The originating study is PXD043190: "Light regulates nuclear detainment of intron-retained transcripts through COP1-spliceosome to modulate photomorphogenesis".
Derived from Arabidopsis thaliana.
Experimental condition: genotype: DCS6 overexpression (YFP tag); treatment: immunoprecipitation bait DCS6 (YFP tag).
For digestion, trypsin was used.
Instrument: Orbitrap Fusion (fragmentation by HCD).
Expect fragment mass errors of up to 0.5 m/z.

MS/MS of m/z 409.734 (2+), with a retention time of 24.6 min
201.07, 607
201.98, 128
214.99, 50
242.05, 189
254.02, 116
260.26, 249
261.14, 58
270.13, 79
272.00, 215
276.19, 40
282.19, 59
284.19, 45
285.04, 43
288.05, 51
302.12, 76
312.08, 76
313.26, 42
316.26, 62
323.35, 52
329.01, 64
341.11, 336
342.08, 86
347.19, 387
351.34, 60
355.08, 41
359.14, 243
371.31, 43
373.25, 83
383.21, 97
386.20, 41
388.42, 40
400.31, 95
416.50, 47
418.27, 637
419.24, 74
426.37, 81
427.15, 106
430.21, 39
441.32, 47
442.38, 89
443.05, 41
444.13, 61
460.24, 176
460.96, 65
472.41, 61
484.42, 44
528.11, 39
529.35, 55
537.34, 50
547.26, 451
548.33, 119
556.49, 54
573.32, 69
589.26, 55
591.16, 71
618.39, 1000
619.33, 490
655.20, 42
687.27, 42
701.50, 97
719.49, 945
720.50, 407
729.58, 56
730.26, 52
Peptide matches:
  VTAEASIK (98%)
Modified residues: none; Chemical formula: C35H63N9O13; Intensity explained: 61%; Bonds covered: 6 of 7; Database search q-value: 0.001; Observed mass: 817.453 Da; Residues whose order the peaks leave open: I7-K8
Interpreted peaks: 260.26: y2 | 347.19: y3 | 418.27: y4 | 547.26: y5 | 618.39: y6 | 719.49: y7 | 201.07: b2 | 272.00: b3 | 529.35: y5-H2O | 254.02: b3-H2O | 383.21: b4-H2O | 419.24: y4 13C | 548.33: y5 13C | 619.33: y6 13C | 720.50: y7 13C